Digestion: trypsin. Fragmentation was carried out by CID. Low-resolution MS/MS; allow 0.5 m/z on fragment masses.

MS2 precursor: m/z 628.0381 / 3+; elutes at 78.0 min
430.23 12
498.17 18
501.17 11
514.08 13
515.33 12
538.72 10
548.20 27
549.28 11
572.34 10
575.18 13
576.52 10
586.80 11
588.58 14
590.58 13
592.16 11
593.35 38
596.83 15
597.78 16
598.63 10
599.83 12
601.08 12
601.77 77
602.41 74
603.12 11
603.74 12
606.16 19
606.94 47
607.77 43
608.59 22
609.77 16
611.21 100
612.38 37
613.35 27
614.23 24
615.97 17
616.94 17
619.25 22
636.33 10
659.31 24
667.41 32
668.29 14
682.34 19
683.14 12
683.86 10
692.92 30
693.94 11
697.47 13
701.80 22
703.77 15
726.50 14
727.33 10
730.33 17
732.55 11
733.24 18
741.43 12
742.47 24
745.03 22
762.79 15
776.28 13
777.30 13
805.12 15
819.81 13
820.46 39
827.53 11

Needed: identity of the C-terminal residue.
K, lysine.

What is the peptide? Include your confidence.
LDAVVIGSGIGGLASAAVLAK
Match confidence: 0.99
Could also be: none in contention

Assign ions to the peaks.
y4 = 430.23, y5 = 501.17, y6 = 572.34, y7 = 659.31, y8 = 730.33, y15 2+ = 636.33, y16 2+ = 692.92, y17 2+ = 742.47, y19 2+ = 827.53, b5 = 498.17, b6 = 611.21, b6-H2O = 593.35

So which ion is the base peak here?
That's b6 at m/z 611.21, in other words the first 6 residues (LDAVVI), charge 1+.

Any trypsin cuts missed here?
Count: 0.

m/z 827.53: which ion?
Assignment for m/z 827.53: y19 2+, i.e. the last 19 residues (AVVIGSGIGGLASAAVLAK), charge 2+.